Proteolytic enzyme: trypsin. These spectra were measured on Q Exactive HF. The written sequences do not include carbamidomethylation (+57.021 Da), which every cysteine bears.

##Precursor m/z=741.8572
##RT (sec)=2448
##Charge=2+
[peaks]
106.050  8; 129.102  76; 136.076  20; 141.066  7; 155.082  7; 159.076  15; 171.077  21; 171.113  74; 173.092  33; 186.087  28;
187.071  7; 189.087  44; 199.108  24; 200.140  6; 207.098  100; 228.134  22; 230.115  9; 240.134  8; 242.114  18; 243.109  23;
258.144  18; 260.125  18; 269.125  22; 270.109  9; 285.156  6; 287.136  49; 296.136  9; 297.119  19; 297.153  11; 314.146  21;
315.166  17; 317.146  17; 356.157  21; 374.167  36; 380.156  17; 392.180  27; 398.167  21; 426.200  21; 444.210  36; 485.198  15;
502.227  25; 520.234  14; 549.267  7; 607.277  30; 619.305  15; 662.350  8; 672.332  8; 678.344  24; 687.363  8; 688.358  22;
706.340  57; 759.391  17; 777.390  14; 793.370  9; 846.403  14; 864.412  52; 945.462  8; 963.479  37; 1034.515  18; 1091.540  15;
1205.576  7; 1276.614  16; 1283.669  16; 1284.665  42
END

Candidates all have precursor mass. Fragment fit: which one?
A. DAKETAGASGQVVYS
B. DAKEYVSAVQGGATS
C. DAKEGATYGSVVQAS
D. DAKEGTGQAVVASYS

B = DAKEYVSAVQGGATS.

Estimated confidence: 99%
Identified fragments: 106.050 y1, 136.076 imm(Y), 155.082 internal AT-H2O, 159.076 a2, 171.113 internal AV, 173.092 internal AT, 186.087 internal QG, 187.071 b2, 189.087 y2-H2O, 200.140 internal AK, 207.098 y2, 228.134 internal VQ, 230.115 internal GAT, 240.134 internal KE-H2O, 243.109 internal QGG, 258.144 internal KE, 260.125 y3-H2O, 285.156 internal VQG, 287.136 internal GGAT, 297.153 b3-H2O, 314.146 internal QGGA, 315.166 b3, 317.146 y4-H2O, 374.167 y5-H2O, 392.180 y5, 426.200 b4-H2O, 444.210 b4, 502.227 y6-H2O, 520.234 y6, 607.277 b5, 619.305 y7, 672.332 y8-H2O, 678.344 a6, 706.340 b6, 793.370 b7, 846.403 b8-H2O, 864.412 b8, 945.462 b9-H2O, 963.479 b9, 1091.540 b10, 1205.576 b12, 1276.614 b13